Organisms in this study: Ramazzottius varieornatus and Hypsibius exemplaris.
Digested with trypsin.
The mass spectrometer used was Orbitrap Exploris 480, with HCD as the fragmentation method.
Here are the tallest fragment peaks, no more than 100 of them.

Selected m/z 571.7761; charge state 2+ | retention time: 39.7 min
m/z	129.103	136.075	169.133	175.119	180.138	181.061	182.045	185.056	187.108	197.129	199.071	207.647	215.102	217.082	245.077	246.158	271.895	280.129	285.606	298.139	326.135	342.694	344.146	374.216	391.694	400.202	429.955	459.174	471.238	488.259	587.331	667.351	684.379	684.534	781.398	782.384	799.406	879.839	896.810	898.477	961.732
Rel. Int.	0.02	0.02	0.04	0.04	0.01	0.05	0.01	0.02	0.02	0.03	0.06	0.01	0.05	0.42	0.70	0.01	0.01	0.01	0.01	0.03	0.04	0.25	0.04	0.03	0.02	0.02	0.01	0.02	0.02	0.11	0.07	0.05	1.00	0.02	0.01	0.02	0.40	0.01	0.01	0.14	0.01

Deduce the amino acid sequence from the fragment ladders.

The precursor m/z of 571.7761 at charge 2+ translates to a neutral mass of 1141.538 Da.

The y series is read from the C-terminus and starts from water plus a proton (19.018):
y1 175.119: +156.101 = R
y2 246.158: +71.039 = A
y3 374.216: +128.058 = Q
y4 488.259: +114.043 = N
y5 587.331: +99.072 = V
y6 684.379: +97.048 = P
y7 799.406: +115.027 = D
y8 898.477: +99.071 = V
From: last y ion; to: whole peptide (MH+); difference: 244.07 = a gap (could be D + E, in either order)

b series read N-terminus first; origin at a proton (1.007):
b2 245.077: +244.070 = a gap (could be D + E, or M(+15.99) + P, in either order)
b3 344.146: +99.069 = V
b4 459.174: +115.028 = D

The steps fix (244.070 Da)VDPVNQAR, where a mass stands for residues that they leave open.

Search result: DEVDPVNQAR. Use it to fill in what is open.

244.070 = DE (calculated 244.070)
Total: 1141.536 Da calculated, 1141.538 Da from the precursor.

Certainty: confident
Fragment ions:
mz,ion
684.379,y6+
245.077,b2+
217.082,a2+
799.406,y7+
342.694,y6++
898.477,y8+
488.259,y4+
587.331,y5+
667.351,y6-NH3+
215.102,internal VD
344.146,b3+
169.133,internal PV-CO
175.119,y1+
326.135,b3-H2O+
374.216,y3+
197.129,internal PV
782.384,y7-NH3+
187.108,internal VD-CO
459.174,b4+
400.202,y7++
391.694,y7-NH3++
246.158,y2+
781.398,y7-H2O+